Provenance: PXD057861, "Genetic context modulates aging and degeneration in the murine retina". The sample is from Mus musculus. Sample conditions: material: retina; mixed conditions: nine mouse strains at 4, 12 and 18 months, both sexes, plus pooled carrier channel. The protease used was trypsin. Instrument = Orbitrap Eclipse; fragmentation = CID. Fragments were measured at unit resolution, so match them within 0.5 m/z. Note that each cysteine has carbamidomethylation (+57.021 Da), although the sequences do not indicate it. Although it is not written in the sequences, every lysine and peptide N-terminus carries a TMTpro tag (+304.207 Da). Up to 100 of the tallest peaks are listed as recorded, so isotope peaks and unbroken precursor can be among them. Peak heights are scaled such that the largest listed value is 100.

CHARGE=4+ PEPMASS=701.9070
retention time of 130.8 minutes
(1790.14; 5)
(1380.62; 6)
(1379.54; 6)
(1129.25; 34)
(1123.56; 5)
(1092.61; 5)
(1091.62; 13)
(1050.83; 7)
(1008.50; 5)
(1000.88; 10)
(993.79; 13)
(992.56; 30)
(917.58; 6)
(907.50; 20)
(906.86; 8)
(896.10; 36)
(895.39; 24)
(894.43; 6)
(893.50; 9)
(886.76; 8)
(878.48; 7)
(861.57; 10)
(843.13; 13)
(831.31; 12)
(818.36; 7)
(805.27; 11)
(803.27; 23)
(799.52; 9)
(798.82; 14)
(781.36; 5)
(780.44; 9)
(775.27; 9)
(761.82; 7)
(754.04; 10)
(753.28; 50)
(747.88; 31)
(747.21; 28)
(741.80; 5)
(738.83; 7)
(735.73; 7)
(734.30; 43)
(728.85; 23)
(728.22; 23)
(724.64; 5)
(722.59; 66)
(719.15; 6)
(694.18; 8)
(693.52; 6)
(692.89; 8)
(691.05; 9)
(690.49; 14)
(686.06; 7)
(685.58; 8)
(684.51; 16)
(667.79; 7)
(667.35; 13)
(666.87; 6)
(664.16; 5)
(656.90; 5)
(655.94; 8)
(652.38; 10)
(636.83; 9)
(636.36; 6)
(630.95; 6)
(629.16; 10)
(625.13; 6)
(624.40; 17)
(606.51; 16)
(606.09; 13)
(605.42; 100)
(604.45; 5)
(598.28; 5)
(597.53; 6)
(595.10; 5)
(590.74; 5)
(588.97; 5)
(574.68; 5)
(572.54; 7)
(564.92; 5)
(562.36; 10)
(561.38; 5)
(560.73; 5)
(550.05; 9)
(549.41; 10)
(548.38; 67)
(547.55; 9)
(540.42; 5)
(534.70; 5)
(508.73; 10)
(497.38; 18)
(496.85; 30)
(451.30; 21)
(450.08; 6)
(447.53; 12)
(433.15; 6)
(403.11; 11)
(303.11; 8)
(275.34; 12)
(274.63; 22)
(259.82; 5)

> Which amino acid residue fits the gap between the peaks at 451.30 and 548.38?
Gap: 97.08 | Match: proline (P) | Residue mass: 97.05

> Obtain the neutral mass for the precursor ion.
Neutral mass = 4 × (m/z − 1.00728) = 2803.599 Da.

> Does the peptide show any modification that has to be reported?
No.

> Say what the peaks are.
451.30: y1
496.85: b6²⁺
548.38: y2
549.41: y2 isotope
605.42: y3
624.40: a3
652.38: b3
655.94: y10-H2O²⁺
690.49: b10²⁺
738.83: b11²⁺
780.44: b4
781.36: b4 isotope
798.82: y13²⁺
805.27: y5
831.31: b13²⁺
886.76: b14-H2O²⁺
893.50: b5
894.43: b5 isotope
895.39: b14²⁺
907.50: y15²⁺
992.56: b6
1000.88: b16²⁺
1091.62: b18-H2O²⁺
1129.25: b19²⁺
1790.14: b14

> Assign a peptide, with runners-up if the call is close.
LFSQLVESGNPALEPLTVGPK
Reliability: 99%

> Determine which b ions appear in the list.
b3, b4, b5, b6, b10, b11, b13, b14, b16 and b19.